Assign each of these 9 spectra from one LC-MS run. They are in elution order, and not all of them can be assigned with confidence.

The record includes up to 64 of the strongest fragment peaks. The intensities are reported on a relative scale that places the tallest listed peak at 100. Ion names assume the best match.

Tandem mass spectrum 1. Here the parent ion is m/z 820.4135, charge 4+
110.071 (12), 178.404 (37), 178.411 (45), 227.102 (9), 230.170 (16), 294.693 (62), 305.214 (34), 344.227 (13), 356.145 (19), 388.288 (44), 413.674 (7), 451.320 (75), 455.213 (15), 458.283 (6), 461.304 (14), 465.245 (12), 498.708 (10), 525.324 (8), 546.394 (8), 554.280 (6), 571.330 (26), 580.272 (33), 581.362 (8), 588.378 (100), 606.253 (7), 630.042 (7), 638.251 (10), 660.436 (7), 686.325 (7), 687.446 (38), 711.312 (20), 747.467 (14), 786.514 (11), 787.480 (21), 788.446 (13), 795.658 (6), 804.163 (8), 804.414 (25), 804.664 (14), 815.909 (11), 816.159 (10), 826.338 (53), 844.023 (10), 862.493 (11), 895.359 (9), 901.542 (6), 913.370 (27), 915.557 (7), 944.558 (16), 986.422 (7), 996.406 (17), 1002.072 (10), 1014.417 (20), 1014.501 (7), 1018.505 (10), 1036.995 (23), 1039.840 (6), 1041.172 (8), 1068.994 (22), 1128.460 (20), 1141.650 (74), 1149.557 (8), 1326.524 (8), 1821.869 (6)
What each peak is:
- y1+, 451.320
- y2+, 588.378
- y2++, 294.693
- y3+, 687.446
- y3++, 344.227
- y4+, 786.514
- y5+, 915.557
- y5++, 458.283
- y7+, 1141.650
- y7++, 571.330
- y8++, 787.480
- y8+++, 525.324
- y9++, 844.023
- y11++, 944.558
- y11+++, 630.042
- y12++, 1002.072
- b1+, 465.245
- b2+, 580.272
- b3+, 711.312
- b4+, 826.338
- b5+, 913.370
- b6+, 1014.417
- b7+, 1128.460
- b13++, 1068.994
- b5-H2O+, 895.359
- b6-H2O+, 996.406
- b9-CH4SO+, 1326.524
- a6+, 986.422
- p-CH4SO++++, 804.163
- p-NH3++++, 815.909
- int PE, 227.102
- int PEE, 356.145
- int PEEV, 455.213
- int LK(tmtpro), 546.394
- int PEEVV, 554.280
- int NLK(tmtpro), 660.436
- int SNLK(tmtpro), 747.467
- int K(tmtpro)PEE, 788.446
- imm(H), 110.071
- cleaved tag, 305.214
- p-CH4SO++++ iso1, 804.414
- p-CH4SO++++ iso2, 804.664
- p-NH3++++ iso1, 816.159
Assignment: (tmtpro)-C(cam)DMDSTNM(ox)DSNLK(tmtpro)PEEVVHK(tmtpro) via the M+1 peak 99%
Chemical formula: C118[13C]21H228N30[15N]6O47S3 | Calculated mass: 3276.6246 Da | Species: Homo sapiens | Measured neutral mass: 3277.625 Da (M+1 peak)

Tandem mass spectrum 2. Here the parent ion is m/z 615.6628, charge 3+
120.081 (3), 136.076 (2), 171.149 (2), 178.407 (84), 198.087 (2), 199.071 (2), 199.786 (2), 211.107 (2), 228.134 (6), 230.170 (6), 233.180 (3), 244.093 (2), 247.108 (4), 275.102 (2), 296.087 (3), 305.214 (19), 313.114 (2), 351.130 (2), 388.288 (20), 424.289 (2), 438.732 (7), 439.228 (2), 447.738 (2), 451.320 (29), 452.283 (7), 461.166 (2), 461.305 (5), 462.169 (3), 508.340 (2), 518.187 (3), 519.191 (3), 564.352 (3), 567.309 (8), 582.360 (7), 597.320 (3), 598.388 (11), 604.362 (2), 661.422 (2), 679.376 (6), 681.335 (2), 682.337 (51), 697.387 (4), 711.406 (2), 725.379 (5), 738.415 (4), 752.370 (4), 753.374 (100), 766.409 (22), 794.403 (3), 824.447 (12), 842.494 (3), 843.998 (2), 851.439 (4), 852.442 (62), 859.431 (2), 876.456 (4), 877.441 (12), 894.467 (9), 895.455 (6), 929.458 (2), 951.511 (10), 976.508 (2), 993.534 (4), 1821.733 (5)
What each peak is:
- y1+, 451.320
- y2+, 582.360
- y3+, 697.387
- y4+, 766.409
- y5+, 894.467
- y5++, 447.738
- y6+, 993.534
- b1+, 452.283
- b2+, 567.309
- b3+, 682.337
- b4+, 753.374
- b5+, 852.442
- b6+, 951.511
- y2-H2O+, 564.352
- y3-H2O+, 679.376
- y5-H2O+, 876.456
- y5-NH3+, 877.441
- y5-H2O++, 438.732
- y5-NH3++, 439.228
- y6-NH3+, 976.508
- a1+, 424.289
- a4+, 725.379
- a5+, 824.447
- int QS(-h2o), 198.087
- int VQ, 228.134
- int QS(-h2o)D, 313.114
- imm(F), 120.081
- cleaved tag, 305.214
Assignment: (tmtpro)-FDDAVVQS(-h2o)DMK(tmtpro) 75%; or (tmtpro)-FDDAVVQSD(-h2o)MK(tmtpro) 15%
Localization is not certain.
Species: Homo sapiens | Measured neutral mass: 1843.967 Da

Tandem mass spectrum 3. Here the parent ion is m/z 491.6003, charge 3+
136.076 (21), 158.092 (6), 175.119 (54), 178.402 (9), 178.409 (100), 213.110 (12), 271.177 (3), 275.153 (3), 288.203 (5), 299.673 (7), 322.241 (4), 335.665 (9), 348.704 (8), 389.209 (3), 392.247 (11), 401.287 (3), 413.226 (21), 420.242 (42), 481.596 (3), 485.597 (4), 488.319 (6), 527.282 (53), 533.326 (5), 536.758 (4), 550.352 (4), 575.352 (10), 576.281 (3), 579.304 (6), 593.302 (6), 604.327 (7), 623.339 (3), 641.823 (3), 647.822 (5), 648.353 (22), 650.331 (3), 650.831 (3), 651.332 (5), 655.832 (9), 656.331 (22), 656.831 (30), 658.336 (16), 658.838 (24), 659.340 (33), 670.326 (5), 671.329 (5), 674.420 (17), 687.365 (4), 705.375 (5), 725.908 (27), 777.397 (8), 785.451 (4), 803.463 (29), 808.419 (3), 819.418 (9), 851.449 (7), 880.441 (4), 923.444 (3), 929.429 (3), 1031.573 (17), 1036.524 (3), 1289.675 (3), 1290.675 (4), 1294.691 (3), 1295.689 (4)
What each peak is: -
Assignment: no confident match
Measured neutral mass: 1471.779 Da

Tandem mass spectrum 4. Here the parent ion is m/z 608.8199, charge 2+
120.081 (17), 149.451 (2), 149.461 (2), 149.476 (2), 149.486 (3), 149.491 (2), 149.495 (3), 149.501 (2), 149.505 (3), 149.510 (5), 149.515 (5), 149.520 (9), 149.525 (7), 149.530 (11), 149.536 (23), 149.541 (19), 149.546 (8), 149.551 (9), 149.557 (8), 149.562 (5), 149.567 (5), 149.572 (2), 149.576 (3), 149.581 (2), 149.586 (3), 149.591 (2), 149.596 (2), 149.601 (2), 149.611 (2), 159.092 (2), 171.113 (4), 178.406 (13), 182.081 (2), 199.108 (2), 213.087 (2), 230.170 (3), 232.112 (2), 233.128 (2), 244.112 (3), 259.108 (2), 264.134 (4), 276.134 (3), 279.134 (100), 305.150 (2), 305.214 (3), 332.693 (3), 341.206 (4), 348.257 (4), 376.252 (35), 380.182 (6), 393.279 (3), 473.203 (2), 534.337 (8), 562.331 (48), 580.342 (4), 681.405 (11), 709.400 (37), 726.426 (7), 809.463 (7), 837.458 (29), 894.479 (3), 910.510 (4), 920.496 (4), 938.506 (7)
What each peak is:
- y1+, 182.081
- y2+, 279.134
- y3+, 380.182
- b1+, 376.252
- b2+, 562.331
- b3+, 709.400
- b4+, 837.458
- b5+, 938.506
- b5-H2O+, 920.496
- a1+, 348.257
- a2+, 534.337
- a3+, 681.405
- a4+, 809.463
- a5+, 910.510
- int TP-CO, 171.113
- int TP, 199.108
- int FQ, 276.134
- imm(F), 120.081
- imm(W), 159.092
- cleaved tag, 305.214
Assignment: (tmtpro)-AWFQTPY 95%
Chemical formula: C54[13C]7H82N10[15N]2O14 | Calculated mass: 1215.6249 Da | Measured neutral mass: 1215.625 Da

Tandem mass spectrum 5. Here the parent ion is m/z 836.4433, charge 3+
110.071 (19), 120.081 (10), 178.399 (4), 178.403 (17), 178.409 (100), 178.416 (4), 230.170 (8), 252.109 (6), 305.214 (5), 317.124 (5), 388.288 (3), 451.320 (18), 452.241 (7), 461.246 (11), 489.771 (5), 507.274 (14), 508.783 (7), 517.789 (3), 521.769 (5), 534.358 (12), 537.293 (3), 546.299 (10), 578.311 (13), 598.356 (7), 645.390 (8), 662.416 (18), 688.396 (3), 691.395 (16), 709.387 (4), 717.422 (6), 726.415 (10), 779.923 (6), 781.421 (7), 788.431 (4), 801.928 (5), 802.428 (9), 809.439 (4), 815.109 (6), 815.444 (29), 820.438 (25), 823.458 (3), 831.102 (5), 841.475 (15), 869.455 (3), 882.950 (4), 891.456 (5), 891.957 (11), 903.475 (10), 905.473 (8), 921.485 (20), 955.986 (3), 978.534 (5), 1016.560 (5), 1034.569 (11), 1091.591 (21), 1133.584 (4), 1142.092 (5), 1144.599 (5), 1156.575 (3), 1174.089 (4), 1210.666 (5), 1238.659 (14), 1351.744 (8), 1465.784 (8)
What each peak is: -
Assignment: no reliable match
Measured neutral mass: 2506.308 Da

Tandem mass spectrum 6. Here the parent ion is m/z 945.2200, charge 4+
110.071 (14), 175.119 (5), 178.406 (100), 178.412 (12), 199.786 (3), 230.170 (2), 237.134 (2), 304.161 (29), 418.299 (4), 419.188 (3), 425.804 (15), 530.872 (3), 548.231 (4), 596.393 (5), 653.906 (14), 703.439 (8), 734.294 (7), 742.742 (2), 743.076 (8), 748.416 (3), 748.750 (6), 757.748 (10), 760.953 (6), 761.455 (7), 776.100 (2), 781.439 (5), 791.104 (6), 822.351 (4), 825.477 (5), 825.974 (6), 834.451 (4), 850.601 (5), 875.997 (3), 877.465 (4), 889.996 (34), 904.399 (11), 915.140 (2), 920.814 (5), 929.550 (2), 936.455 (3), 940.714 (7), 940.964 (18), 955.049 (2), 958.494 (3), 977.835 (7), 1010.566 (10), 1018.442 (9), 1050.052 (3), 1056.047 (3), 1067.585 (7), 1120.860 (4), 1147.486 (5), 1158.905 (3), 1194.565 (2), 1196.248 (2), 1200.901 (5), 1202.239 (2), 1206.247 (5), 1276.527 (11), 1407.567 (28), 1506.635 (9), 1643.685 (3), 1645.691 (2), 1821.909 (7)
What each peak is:
- y1+, 175.119
- y2+, 304.161
- y3+, 419.188
- y4+, 548.231
- y6+, 734.294
- y8+, 904.399
- y9+, 1018.442
- y10+, 1147.486
- y11+, 1276.527
- y12+, 1407.567
- y13+, 1506.635
- y14+, 1643.685
- y14++, 822.351
- b1+, 418.299
- b2+, 850.601
- b2++, 425.804
- b4++, 530.872
- b5++, 596.393
- b6++, 653.906
- b7++, 703.439
- b8++, 760.953
- b9++, 825.477
- b10++, 889.996
- b12++, 1010.566
- b13++, 1067.585
- b14+++, 757.748
- b16+++, 834.451
- b17+++, 877.465
- b19+++, 958.494
- p-NH3++++, 940.714
- int HV, 237.134
- imm(H), 110.071
- b8++ iso1, 761.455
- b9++ iso1, 825.974
- p-NH3++++ iso1, 940.964
Assignment: (tmtpro)-LK(tmtpro)PLMDVDEEIQNHVMEENGIGEEDER via the M+1 peak 95%
Chemical formula: C147[13C]14H260N38[15N]4O57S2 | Calculated mass: 3775.8530 Da | Species: Homo sapiens | Measured neutral mass: 3776.851 Da (M+1 peak)

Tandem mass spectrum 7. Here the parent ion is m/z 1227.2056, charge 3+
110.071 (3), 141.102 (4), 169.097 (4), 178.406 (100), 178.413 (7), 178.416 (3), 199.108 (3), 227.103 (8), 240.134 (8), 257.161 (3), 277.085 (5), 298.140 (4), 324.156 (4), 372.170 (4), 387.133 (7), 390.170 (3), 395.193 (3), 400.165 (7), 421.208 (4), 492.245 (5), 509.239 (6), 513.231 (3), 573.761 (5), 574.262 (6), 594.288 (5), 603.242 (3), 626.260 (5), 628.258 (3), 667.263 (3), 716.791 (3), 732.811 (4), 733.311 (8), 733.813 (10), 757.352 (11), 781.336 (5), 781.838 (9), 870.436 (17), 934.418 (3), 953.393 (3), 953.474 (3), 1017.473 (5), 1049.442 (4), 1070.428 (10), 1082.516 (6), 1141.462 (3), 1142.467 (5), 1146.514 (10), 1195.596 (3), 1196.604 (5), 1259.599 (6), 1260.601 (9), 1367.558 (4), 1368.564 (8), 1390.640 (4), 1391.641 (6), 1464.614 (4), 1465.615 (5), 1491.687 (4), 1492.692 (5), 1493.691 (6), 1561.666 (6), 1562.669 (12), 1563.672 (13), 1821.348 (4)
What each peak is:
- y4+, 513.231
- y5+, 628.258
- y9+, 1070.428
- y10+, 1141.462
- y12+, 1367.558
- y13+, 1464.614
- y13++, 732.811
- y14+, 1561.666
- y14++, 781.336
- b2+, 594.288
- b3+, 757.352
- b4+, 870.436
- b5+, 1017.473
- b6+, 1146.514
- b7+, 1259.599
- b8+, 1390.640
- b9+, 1491.687
- b5-CH4SO+, 953.474
- b6-CH4SO+, 1082.516
- b7-CH4SO+, 1195.596
- int PAA, 240.134
- int PEA, 298.140
- int PEP, 324.156
- int C(cam)PE, 387.133
- int LM(ox)E, 390.170
- int PPEA, 395.193
- int PAAC(cam), 400.165
- int PEPP, 421.208
- int PPPEA, 492.245
- int PAAC(cam)PE, 626.260
- imm(H), 110.071
- y13++ iso1, 733.311
- y13++ iso2, 733.813
- y14++ iso1, 781.838
- y10+ iso1, 1142.467
- b7-CH4SO+ iso1, 1196.604
- b7+ iso1, 1260.601
- y12+ iso1, 1368.564
- b8+ iso1, 1391.641
- y13+ iso1, 1465.615
- b9+ iso1, 1492.692
- b9+ iso2, 1493.691
- y14+ iso1, 1562.669
- y14+ iso2, 1563.672
Assignment: (tmtpro)-C(cam)EYLM(ox)ELMTPAAC(cam)PEPPPEAPTEDDHDEL via the M+2 peak 99%
Chemical formula: C150[13C]7H238N34[15N]2O57S4 | Calculated mass: 3676.5890 Da | Species: Homo sapiens | Measured neutral mass: 3678.595 Da (M+2 peak)

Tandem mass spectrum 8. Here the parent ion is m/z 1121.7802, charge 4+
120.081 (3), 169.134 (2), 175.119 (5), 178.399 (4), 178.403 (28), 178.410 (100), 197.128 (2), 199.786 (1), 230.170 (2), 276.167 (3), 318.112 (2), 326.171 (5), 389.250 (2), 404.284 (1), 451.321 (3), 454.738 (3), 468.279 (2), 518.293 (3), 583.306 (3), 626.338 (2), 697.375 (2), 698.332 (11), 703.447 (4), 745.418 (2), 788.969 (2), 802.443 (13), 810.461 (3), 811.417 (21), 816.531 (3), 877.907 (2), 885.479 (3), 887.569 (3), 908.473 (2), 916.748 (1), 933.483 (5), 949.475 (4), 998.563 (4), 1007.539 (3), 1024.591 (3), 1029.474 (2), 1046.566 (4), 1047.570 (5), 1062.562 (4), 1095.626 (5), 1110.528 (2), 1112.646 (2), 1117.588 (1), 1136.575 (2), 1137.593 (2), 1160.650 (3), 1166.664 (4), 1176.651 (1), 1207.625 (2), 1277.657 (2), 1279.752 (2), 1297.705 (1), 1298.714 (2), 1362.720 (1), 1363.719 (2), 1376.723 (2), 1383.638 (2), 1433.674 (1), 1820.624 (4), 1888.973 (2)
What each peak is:
- y1+, 175.119
- y2+, 276.167
- y3+, 389.250
- y4+, 518.293
- y6+, 745.418
- y7+, 802.443
- y8+, 949.475
- y9+, 1062.562
- b1+, 468.279
- b2+, 583.306
- b3+, 698.332
- b4+, 811.417
- b5+, 908.473
- b6+, 1007.539
- b7+, 1136.575
- b8+, 1207.625
- y8-CH4SO+, 885.479
- y9-CH4SO+, 998.563
- y12-CH4SO+, 1297.705
- int EMG, 318.112
- int DIP, 326.171
- imm(F), 120.081
- y12-CH4SO+ iso1, 1298.714
Assignment: (tmtpro)-YDDIPVEATGN(deam)NC(cam)PPHIESFSDVEMGEIIM(ox)GNIELTR 25%; or (tmtpro)-YDDIPVEATGNN(deam)C(cam)PPHIESFSDVEMGEIIM(ox)GNIELTR 25%; or (tmtpro)-YDDIPVEATGNNC(cam)PPHIESFSDVEM(ox)GEIIMGNIELTR via the M+1 peak 20%; or (tmtpro)-YDDIPVEATGSNC(cam)PPHIENFSDIDM(ox)GEIIMGNIELTR via the M+1 peak 10%
Measured neutral mass: 4483.092 Da

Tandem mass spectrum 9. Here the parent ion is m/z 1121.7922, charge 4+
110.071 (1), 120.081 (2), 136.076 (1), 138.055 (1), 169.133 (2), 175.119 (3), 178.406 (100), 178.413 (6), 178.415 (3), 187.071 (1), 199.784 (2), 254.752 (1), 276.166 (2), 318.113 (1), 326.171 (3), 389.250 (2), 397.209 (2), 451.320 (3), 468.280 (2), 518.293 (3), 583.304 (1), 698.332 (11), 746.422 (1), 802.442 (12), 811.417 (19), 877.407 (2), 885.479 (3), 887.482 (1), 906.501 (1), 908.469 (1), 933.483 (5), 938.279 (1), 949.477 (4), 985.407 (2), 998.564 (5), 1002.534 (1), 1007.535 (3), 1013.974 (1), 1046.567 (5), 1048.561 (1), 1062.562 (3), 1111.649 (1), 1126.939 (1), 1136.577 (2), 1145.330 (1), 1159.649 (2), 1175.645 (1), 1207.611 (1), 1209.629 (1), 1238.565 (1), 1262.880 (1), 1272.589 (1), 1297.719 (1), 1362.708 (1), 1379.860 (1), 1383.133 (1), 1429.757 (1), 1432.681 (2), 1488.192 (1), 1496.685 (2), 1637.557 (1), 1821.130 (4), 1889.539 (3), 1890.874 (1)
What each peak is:
- y1+, 175.119
- y2+, 276.166
- y3+, 389.250
- y4+, 518.293
- y7+, 802.442
- y8+, 933.483
- y9+, 1046.567
- y10+, 1159.649
- b1+, 468.280
- b2+, 583.304
- b3+, 698.332
- b4+, 811.417
- b5+, 908.469
- b6+, 1007.535
- b7+, 1136.577
- b8+, 1207.611
- b20-NH3++, 1272.589
- int DIP, 326.171
- int PVEA, 397.209
- imm(H), 110.071
- imm(F), 120.081
- imm(Y), 136.076
Assignment: (tmtpro)-YDDIPVEATGNNC(cam)PPHIESFSDVEM(ox)GEIIMGNIELTR via the M+1 peak 60%; or (tmtpro)-YDDIPVEATGNNC(cam)PPHIESFSDVEMGEIIM(ox)GNIELTR via the M+1 peak 10%; or (tmtpro)-YDDIPVEATGSNC(cam)PPHIENFSDIDM(ox)GEIIMGNIELTR via the M+1 peak 5%
Measured neutral mass: 4483.140 Da (M+1 peak)

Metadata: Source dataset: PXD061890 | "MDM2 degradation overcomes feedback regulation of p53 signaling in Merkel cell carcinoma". Sample origin: Homo sapiens. Protein cleavage by trypsin. For these measurements the instrument was Orbitrap Fusion Lumos and fragmentation was done by HCD.